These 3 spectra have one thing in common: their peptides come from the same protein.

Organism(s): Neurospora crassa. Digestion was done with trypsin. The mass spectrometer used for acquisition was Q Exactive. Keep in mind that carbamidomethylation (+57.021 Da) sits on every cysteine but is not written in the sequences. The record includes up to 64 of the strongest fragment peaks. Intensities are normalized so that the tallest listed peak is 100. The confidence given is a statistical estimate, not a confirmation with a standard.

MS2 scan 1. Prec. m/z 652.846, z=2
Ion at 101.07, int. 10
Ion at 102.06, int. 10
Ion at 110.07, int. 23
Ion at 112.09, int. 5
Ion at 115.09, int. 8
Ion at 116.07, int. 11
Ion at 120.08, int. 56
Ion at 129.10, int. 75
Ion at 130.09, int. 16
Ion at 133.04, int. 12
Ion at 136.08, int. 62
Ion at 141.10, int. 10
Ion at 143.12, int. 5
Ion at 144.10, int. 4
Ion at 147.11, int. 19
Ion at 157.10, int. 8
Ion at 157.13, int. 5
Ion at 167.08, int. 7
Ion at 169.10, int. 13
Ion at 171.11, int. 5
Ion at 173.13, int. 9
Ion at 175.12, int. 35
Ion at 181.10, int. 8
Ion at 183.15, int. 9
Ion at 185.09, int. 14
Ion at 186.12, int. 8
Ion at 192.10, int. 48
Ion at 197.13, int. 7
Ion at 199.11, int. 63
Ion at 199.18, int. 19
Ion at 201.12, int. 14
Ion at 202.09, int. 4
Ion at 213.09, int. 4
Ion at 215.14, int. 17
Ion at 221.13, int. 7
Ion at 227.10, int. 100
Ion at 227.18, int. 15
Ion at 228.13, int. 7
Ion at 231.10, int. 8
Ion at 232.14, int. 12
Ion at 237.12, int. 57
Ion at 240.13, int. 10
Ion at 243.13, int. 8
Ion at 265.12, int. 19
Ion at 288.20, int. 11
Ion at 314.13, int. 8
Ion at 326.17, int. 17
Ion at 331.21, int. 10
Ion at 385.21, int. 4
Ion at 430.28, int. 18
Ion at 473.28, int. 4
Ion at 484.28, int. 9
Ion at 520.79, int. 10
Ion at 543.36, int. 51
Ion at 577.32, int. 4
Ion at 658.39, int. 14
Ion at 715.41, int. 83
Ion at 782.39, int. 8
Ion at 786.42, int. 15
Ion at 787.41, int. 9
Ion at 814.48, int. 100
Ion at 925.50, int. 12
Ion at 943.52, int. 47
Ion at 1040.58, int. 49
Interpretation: YTPEVGDLVVGR
Confidence: confident, 99%
Alternatives: none in contention
Fragment assignments: int. PE 227.10, y8 814.48, y7 715.41, int. VG-CO 129.10, int. TP 199.11, immonium Y 136.08, a2 237.12, y5 543.36, y10 1040.58, y9 943.52, y1 175.12, b2 265.12, y4 430.28, int. PEV 326.17, y6 658.39, y9-H2O 925.50, y2 232.14, y3 331.21, y10²⁺ 520.79, immonium E 102.06, int. TP-H2O 181.10, int. VG 157.10, immonium R-NH3 112.09, int. TP-CO 171.11, int. VGDL 385.21

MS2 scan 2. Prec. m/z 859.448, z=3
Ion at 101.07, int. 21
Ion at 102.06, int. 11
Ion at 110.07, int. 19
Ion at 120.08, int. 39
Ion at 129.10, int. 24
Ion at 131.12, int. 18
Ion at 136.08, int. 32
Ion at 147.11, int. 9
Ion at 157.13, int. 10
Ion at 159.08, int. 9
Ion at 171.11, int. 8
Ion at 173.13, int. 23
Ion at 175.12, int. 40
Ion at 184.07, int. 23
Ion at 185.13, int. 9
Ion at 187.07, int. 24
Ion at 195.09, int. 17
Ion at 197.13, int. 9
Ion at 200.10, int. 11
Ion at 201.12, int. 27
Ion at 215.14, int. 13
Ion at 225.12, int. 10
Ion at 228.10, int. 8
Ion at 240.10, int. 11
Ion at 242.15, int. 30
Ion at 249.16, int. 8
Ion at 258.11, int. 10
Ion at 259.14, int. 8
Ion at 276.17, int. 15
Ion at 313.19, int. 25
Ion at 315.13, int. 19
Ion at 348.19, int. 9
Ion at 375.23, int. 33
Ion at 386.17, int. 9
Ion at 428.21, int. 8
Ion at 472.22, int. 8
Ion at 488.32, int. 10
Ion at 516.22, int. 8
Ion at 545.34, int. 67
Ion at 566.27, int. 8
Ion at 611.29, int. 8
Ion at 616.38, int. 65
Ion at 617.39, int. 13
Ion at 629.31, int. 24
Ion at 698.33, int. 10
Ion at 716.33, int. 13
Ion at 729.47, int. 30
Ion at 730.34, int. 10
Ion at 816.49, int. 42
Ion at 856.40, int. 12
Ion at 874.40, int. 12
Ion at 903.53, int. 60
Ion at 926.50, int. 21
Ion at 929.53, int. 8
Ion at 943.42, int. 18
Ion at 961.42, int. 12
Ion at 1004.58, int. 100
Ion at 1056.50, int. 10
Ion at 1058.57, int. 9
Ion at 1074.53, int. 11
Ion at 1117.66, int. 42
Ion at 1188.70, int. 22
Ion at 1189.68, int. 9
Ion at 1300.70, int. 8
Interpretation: GHGTYLSSASLGEQAITSSLAGIVTR
Confidence: confident, 99%
Alternatives: none in contention
Fragment assignments: y10 1004.58, y5 545.34, y6 616.38, y9 903.53, y11 1117.66, y8 816.49, y1 175.12, y3 375.23, immonium Y 136.08, y7 729.47, int. LAG 242.15, int. LS 201.12, int. QAI 313.19, b6 629.31, int. GE 187.07, int. LS-CO 173.13, y12 1188.70, immonium Q 101.07, int. GEQ 315.13, immonium H 110.07, b10-H2O 943.42, b2 195.09, y2 276.17, int. IT 215.14, b7 716.33, b10 961.42, b9 874.40, b9-H2O 856.40, b11 1074.53, immonium E 102.06, int. EQ-H2O 240.10, int. QA 200.10, int. EQ 258.11, b7-H2O 698.33, b15²⁺ 730.34, b11-H2O 1056.50, y4 488.32, int. AI-CO 157.13, int. AI 185.13, int. GT 159.08, int. IT-H2O 197.13, int. GEQA 386.17, b10-H2O²⁺ 472.22, b5 516.22, y2-NH3 259.14, int. LGEQ 428.21, b6-H2O 611.29, b12²⁺ 566.27, int. LG 171.11

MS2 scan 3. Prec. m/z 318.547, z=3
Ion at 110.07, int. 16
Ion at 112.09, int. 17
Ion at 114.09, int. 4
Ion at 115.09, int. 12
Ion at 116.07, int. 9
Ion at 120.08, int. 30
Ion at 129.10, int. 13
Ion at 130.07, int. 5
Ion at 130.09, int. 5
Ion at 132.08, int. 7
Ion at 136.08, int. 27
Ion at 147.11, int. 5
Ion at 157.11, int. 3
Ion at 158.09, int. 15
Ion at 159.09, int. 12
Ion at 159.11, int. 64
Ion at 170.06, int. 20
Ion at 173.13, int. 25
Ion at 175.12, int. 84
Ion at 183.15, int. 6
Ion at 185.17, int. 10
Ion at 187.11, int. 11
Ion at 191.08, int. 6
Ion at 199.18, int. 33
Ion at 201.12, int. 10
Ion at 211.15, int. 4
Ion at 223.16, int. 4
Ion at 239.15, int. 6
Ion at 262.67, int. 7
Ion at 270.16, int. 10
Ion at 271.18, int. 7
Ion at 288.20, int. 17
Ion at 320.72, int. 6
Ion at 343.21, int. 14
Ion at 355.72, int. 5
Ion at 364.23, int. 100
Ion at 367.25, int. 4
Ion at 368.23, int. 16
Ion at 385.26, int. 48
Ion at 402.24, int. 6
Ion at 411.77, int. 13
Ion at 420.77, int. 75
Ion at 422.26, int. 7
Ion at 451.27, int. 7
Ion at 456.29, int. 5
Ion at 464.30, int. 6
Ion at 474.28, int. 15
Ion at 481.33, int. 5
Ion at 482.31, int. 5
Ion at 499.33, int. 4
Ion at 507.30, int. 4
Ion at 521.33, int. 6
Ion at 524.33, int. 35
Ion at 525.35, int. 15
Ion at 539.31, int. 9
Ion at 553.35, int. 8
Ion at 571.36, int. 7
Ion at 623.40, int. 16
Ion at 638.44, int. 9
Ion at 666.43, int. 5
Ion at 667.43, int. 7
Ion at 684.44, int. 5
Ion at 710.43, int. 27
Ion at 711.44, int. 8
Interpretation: LLSVRPLR
Confidence: confident, 99%
Alternatives: none in contention
Fragment assignments: y6²⁺ 364.23, y1 175.12, y7²⁺ 420.77, int. SV-CO 159.11, y3 385.26, y4-NH3 524.33, a2 199.18, y6-NH3 710.43, int. LS-CO 173.13, immonium R-NH3 112.09, y2 288.20, y5-NH3 623.40, y3-NH3 368.23, y1-NH3 158.09, int. SVR 343.21, y7-H2O²⁺ 411.77, int. SV 187.11, int. LS 201.12, a6 638.44, y4²⁺ 271.18, y4-NH3²⁺ 262.67, int. PL-CO 183.15, y5²⁺ 320.72, b6 666.43, int. LSVR 456.29, y6-NH3²⁺ 355.72, int. PL 211.15, y3-H2O 367.25, y1-H2O 157.11

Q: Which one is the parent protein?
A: Exosome complex exonuclease Rrp4 (NCU04009, Q1K617).

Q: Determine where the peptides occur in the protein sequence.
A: GHGTYLSSASLGEQAITSSLAGIVTR (105-130), LLSVRPLR (134-141), YTPEVGDLVVGR (144-155).

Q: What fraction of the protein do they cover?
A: Coverage by residue: 46 of 387 (12%).